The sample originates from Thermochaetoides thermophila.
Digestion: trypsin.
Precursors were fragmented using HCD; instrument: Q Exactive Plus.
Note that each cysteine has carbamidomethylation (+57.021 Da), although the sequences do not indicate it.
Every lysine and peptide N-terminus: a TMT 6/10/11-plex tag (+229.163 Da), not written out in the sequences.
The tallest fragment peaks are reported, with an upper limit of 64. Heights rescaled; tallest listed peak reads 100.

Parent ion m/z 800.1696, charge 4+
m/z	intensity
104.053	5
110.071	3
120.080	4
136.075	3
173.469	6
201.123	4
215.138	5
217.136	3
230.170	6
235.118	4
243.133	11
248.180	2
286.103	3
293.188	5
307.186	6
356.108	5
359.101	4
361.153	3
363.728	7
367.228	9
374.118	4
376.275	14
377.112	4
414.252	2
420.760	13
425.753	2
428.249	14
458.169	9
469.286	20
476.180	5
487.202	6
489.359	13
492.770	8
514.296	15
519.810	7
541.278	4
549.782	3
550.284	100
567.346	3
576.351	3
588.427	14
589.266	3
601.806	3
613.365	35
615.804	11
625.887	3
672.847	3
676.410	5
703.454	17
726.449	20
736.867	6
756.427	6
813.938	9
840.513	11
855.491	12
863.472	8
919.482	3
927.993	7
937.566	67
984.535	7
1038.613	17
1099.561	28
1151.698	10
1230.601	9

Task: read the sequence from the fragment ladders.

Taking the precursor at m/z 800.1696 with its charge of 4+, we get a neutral mass of 3196.649 Da.

y ions: C-terminus first, starting mass water plus a proton (19.018):
y1 376.275: +357.257 = K(+229.16)
y2 489.359: +113.084 = L/I
y3 588.427: +99.068 = V
y4 703.454: +115.027 = D
y5 840.513: +137.059 = H
y6 937.566: +97.053 = P
y7 1038.613: +101.047 = T
y8 1151.698: +113.085 = L/I
From: last y ion; to: whole peptide (MH+); difference: 2045.96 = a gap, left open

b ions in order from the N-terminus, measured from a proton (1.007):
b1 367.228: +366.221 = H with the terminal +229.16
b2 514.296: +147.068 = F
b3 613.365: +99.069 = V
b4 726.449: +113.084 = L/I
b5 855.491: +129.042 = E
b6 984.535: +129.044 = E
b7 1099.561: +115.026 = D
b8 1230.601: +131.040 = M

From b 1230.601, y 1151.698 and the neutral mass: 816.36 = a gap, left open

These singly charged ions give only part of the sequence: HFVLEEDM[816.36]LTPHDVLK. Each L may be isoleucine.

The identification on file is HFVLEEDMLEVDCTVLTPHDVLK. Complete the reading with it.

Gap 816.36 -> LEVDC[+57.0215]TV (816.369)
Its calculated mass is 3196.655 Da, and the precursor gives 3196.649.

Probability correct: 0.99
Labelled peaks: 104.05 [immonium M] | 110.07 [immonium H] | 120.08 [immonium F] | 201.12 [int. TV] | 215.14 [int. LT] | 230.17 [cleaved tag] | 235.12 [int. PH] | 243.13 [int. LE] | 307.19 [b3++] | 356.11 [int. EED-H2O] | 359.10 [int. DCT-H2O] | 361.15 [int. CTV] | 363.73 [b4++] | 367.23 [b1] | 374.12 [int. EED] | 376.28 [y1] | 377.11 [int. DCT] | 420.76 [y5++] | 428.25 [b5++] | 469.29 [y6++] | 476.18 [int. VDCT] | 487.20 [int. LEED] | 489.36 [y2] | 492.77 [b6++] | 514.30 [b2] | 519.81 [y7++] | 541.28 [b7-H2O++] | 550.28 [b7++] | 567.35 [y8-H2O++] | 576.35 [y8++] | 588.43 [y3] | 613.37 [b3] | 615.80 [b8++] | 625.89 [y9++] | 676.41 [y10++] | 703.45 [y4] | 726.45 [b4] | 736.87 [b10++] | 756.43 [y11++] | 813.94 [y12++] | 840.51 [y5] | 855.49 [b5] | 863.47 [y13++] | 919.48 [y14-NH3++] | 927.99 [y14++] | 937.57 [y6] | 984.54 [b6] | 1038.61 [y7] | 1099.56 [b7] | 1151.70 [y8] | 1230.60 [b8]